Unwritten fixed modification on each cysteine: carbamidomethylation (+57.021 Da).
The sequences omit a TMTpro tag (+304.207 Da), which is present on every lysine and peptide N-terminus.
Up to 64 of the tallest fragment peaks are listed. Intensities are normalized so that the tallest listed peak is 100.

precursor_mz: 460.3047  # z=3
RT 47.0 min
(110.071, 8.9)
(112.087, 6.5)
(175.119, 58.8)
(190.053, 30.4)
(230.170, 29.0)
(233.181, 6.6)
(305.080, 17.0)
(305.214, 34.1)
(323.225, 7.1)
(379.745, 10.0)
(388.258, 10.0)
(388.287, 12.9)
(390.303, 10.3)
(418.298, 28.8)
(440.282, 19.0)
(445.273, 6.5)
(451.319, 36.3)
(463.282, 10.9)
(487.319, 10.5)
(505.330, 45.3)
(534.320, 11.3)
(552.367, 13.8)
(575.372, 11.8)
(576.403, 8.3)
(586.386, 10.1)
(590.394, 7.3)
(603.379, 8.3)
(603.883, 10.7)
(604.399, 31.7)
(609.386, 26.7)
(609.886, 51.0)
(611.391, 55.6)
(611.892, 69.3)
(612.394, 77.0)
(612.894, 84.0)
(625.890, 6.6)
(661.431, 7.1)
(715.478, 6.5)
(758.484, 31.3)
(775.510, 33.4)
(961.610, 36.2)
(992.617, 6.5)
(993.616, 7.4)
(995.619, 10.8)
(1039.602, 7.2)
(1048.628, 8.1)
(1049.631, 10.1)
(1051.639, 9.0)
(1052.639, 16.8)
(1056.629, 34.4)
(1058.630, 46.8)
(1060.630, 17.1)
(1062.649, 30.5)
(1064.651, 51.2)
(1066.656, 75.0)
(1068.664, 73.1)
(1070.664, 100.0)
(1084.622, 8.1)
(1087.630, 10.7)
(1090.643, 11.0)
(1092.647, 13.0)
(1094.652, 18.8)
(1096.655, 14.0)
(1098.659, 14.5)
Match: ISVPAKR 85%
PTMs: only the fixed ones
Chemical formula: C50[13C]14H113N13[15N]4O15
Calculated monoisotopic mass: 1377.8953 Da
Error: -2.2 ppm
Backbone bonds with an ion: 4 of 6
Neutral mass: 1377.892 Da
Stretches of unproven order: P4-K6
Peak labels: 175.12: y1+, 505.33: b2+, 961.61: y6+, 305.21: intact tag, 775.51: y4+, 604.40: b3+, 758.48: y4-NH3+, 418.30: b1+, 487.32: b2-H2O+, 390.30: a1+, 586.39: b3-H2O+, 379.75: y4-NH3++, 388.26: y4++, 576.40: a3+, 590.39: y2-NH3+, 661.43: y3-NH3+, 112.09: imm(R-NH3)

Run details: The origin of the sample is Homo sapiens. The protease here was trypsin. Fragment spectra were generated by HCD and measured on Orbitrap Exploris 480.